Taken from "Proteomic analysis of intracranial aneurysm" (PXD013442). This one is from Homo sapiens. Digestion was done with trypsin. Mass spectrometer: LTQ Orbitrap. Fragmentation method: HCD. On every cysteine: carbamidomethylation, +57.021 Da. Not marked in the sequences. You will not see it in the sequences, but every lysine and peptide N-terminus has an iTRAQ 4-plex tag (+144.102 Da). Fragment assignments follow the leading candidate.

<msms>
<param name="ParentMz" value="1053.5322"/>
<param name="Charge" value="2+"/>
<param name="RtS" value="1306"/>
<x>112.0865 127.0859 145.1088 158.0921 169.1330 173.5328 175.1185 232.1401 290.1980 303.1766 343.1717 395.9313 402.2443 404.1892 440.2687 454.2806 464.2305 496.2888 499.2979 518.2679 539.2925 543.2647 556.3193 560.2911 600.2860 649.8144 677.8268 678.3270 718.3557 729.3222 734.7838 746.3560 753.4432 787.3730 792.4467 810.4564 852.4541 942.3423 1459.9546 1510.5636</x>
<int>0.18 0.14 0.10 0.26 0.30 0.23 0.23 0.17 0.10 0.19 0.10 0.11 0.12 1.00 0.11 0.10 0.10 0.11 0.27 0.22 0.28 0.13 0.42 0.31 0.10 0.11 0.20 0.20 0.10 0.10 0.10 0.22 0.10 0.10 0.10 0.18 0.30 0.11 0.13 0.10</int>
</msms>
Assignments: 175.1185 [y1 +R], 303.1766 [y3 +GA], 402.2443 [y4 +V], 499.2979 [y5 +P], 556.3193 [y6 +G], 232.1401 [b1 +S], 404.1892 [b3 +GD], 560.2911 [b4 +R], 746.3560 [b6 +GE], 677.8268 [b14^2], 158.0921 [y1-NH3], 539.2925 [y6-NH3], 543.2647 [b4-NH3], 600.2860 [b5-NH3], 729.3222 [b6-NH3], 718.3557 [a6], 343.1717 [int. RGE], 112.0865 [R-NH3 immonium], 145.1088 [whole tag], 678.3270 [b14^2 isotope]
First choice: SGDRGETGPAGPAGPVGPVGAR
Probability: 90%
Other possibilities: -
Elemental formula: C85[13C]3H144N29[15N]O30; Theoretical neutral mass: 2105.0736 Da; Share of listed intensity explained: 62%; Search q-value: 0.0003; From protein: Collagen alpha-1(I) chain (COL1A1, P02452); Residues the ladder does not order: G2-D3, G5-E6, T7-G14, P15-V16, G20-A21